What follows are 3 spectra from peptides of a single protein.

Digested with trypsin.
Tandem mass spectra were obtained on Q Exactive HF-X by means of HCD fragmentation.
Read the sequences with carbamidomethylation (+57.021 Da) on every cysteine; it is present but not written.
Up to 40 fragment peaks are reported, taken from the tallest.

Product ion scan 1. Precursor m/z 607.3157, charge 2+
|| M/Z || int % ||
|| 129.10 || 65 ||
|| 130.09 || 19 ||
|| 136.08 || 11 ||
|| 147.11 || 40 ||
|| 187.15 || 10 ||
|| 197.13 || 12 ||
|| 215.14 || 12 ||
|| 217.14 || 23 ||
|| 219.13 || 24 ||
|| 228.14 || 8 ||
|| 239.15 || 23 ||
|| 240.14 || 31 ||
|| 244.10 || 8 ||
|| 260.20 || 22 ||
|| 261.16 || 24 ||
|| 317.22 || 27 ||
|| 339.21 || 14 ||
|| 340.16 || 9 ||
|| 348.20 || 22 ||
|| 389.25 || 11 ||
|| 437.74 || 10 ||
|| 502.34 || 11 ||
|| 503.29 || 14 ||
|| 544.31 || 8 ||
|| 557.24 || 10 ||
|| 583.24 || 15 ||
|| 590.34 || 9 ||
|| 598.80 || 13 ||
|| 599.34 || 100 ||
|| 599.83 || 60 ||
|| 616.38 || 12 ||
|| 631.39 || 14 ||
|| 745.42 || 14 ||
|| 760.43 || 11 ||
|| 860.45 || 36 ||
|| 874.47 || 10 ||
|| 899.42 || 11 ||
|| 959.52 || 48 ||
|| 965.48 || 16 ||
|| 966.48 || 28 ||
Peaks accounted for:
129.10 y1-H2O
130.09 y1-NH3
147.11 y1
261.16 y2
340.16 b3
389.25 y3
437.74 y7++
502.34 y4
583.24 b5
598.80 prec-NH3++
631.39 y5
760.43 y6
874.47 y7
Call: (pyro)-QDLNEELKNK, almost certain, 99%

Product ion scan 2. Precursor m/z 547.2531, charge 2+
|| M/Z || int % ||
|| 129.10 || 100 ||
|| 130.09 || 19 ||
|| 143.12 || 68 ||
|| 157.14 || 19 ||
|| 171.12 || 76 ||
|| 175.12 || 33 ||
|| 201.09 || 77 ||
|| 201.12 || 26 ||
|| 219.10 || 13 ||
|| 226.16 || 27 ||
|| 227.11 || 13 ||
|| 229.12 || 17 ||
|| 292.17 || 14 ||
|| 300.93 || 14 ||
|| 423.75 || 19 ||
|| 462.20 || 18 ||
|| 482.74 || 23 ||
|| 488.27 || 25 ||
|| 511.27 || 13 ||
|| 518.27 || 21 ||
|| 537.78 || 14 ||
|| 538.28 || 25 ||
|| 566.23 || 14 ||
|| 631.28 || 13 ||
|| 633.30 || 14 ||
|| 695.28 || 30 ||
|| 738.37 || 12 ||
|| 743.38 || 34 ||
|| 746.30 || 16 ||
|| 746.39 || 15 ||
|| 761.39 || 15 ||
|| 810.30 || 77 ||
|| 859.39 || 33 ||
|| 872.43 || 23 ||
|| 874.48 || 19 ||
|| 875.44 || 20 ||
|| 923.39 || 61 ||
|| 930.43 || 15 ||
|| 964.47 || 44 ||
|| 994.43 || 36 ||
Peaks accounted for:
143.12 a2
171.12 b2
175.12 y1
462.20 y7++
566.23 y4
631.28 y5-CH4SO
695.28 y5
746.30 y6-CH4SO
810.30 y6
859.39 y7-CH4SO
923.39 y7
930.43 y8-CH4SO
994.43 y8
Call: VALDEM(ox)EDR, almost certain, 99%
Apparently also in the isolation window: KPEYKDIEA (2+, m/z 546.79): y2 219.10, b2 226.16, b4 518.27, y6 738.37, b6 761.39, b7 874.48, y8 964.47

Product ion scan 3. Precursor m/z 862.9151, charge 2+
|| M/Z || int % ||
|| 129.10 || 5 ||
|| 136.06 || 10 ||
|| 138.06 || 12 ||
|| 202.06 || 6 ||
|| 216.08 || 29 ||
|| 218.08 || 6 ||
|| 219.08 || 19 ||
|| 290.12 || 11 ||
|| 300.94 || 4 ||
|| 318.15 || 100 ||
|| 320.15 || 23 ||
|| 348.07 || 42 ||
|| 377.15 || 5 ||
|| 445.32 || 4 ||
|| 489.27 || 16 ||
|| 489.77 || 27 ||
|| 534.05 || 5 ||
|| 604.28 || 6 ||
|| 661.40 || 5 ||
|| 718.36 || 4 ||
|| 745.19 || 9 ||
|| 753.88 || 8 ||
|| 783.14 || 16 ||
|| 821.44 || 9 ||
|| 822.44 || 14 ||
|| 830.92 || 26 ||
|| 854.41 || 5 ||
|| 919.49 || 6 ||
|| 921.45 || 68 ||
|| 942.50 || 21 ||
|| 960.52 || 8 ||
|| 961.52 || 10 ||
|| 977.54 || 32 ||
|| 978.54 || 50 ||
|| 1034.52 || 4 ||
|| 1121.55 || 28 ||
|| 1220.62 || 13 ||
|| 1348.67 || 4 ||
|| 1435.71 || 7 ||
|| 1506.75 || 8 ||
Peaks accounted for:
129.10 y1-H2O
219.08 b2
290.12 b3
377.15 b4
445.32 y4
604.28 b6
661.40 y6
718.36 y13++
753.88 y14++
830.92 prec-CH4SO++
854.41 prec-NH3++
919.49 y8
1034.52 y9
1121.55 y10
1220.62 y11
1348.67 y12
1435.71 y13
1506.75 y14
Call: AM(ox)ASQVSDEESEGLKK, almost certain, 99%

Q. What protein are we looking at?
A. Protein GrpE (grpE, A0AAW9JZN9, Carnobacterium maltaromaticum).

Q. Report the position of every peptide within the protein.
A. QDLNEELKNK (7-16), VALDEMEDR (42-50), AMASQVSDEESEGLKK (94-109).

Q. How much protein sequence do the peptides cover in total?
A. The sequence coverage is 35 of 183 residues, equal to 19%.